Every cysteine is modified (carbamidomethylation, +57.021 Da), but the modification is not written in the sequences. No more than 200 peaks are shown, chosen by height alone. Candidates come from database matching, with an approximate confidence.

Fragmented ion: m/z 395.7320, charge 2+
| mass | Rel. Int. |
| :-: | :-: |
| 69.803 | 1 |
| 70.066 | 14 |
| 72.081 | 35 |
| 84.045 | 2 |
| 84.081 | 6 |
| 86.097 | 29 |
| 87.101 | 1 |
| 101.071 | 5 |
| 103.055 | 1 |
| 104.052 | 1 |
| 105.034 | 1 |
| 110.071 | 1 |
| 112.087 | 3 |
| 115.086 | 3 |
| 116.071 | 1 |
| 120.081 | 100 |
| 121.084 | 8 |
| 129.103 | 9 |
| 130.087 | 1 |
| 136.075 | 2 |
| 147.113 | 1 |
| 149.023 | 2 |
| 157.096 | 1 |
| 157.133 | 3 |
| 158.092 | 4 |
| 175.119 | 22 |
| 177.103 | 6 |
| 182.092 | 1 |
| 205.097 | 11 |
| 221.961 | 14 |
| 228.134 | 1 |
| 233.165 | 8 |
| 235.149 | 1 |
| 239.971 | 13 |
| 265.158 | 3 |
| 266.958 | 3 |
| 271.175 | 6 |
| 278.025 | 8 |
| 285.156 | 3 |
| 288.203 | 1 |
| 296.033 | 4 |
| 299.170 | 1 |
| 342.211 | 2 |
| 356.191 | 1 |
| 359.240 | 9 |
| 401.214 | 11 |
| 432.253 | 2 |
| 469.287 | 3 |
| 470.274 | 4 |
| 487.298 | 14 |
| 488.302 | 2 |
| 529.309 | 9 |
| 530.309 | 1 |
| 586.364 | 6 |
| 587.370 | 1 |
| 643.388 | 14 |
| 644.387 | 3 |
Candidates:
1. FGVQALR 99%
Calculated mass: 789.4497 Da
Intensity explained: 72%
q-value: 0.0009
Measured neutral mass: 789.449 Da
Labelled peaks:
72.081  imm V
84.045  imm Q-NH3
86.097  imm L/I
87.101  imm L/I isotope
101.071  imm Q
112.087  imm R-NH3
120.081  imm F
121.084  imm F isotope
129.103  internal GV-CO
157.096  internal GV
158.092  y1-NH3
175.119  y1
177.103  a2
205.097  b2
228.134  internal VQ
271.175  y2-NH3
285.156  internal GVQ
288.203  y2
299.170  internal VQA
342.211  y3-NH3
356.191  internal GVQA
359.240  y3
469.287  y4-H2O
470.274  y4-NH3
487.298  y4
488.302  y4 isotope
586.364  y5
587.370  y5 isotope
643.388  y6
644.387  y6 isotope

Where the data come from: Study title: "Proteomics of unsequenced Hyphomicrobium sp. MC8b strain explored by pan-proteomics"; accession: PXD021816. The sample was sourced from Hyphomicrobium sp. MC8b. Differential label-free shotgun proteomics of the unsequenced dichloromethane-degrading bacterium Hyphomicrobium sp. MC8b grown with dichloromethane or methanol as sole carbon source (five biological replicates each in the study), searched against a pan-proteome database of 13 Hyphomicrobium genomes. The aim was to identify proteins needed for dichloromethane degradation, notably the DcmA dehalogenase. Conditions of this sample: strain: MC8b; material: cells; medium: mineral minimal medium; time: exponential phase; genome: PRJEB40967. The peptides come from proteins digested with trypsin. The instrument in this experiment was Q Exactive HF.